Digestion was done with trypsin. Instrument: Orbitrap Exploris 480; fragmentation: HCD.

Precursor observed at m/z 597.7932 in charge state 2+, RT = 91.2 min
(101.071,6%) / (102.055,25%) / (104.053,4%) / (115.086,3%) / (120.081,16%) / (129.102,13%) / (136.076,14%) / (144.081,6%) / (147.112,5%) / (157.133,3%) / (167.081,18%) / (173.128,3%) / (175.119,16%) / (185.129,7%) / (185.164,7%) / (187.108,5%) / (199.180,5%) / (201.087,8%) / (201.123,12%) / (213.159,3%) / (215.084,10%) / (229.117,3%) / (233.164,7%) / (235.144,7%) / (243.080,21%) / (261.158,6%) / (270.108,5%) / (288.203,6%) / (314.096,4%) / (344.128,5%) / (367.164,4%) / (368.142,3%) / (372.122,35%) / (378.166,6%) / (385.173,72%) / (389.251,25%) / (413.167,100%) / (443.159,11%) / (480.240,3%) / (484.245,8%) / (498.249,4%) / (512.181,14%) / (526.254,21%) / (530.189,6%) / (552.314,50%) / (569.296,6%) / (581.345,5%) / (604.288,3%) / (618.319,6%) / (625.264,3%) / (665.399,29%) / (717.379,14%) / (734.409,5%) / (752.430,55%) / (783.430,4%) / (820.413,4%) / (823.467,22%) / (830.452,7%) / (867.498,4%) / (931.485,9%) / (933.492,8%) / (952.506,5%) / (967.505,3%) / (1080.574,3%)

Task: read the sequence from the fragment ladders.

The precursor m/z of 597.7932 at charge 2+ translates to a neutral mass of 1193.572 Da.

y ladder, read from the C-terminal end, beginning with water plus a proton (19.018):
y1 175.119: +156.101 = R
y2 288.203: +113.084 = L/I
y3 389.251: +101.048 = T
y4 552.314: +163.063 = Y
y5 665.399: +113.085 = L/I
y6 752.430: +87.031 = S
y7 823.467: +71.037 = A
y8 952.506: +129.039 = E
Remaining mass between the last y ion and MH+: 242.07 = a stretch that the mass alone does not identify

The b series goes from the N-terminus, and its starting value is a proton (1.007):
b 243.080: +242.073 = a stretch that the mass alone does not identify
b 372.122: +129.042 = E
b 443.159: +71.037 = A
b 530.189: +87.030 = S

Partial sequence: [gap 242.073]EASLYTLR. I and L are not distinguished.

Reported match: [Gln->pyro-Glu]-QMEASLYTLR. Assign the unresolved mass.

Gap 242.073 -> [Gln->pyro-Glu]-QM (242.073)
Its calculated mass is 1193.575 Da, and the precursor gives 1193.572.

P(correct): 99%
Ions assigned: 175.12 (y1); 288.20 (y2); 389.25 (y3); 552.31 (y4); 665.40 (y5); 752.43 (y6); 823.47 (y7); 952.51 (y8); 243.08 (b2); 372.12 (b3); 443.16 (b4); 530.19 (b5); 512.18 (b5-18); 625.26 (b6-18); 215.08 (a2); 344.13 (a3); 173.13 (internal SL-28); 201.09 (internal EA); 201.12 (internal SL); 101.07 (Q immonium); 102.06 (E immonium); 104.05 (M immonium); 136.08 (Y immonium)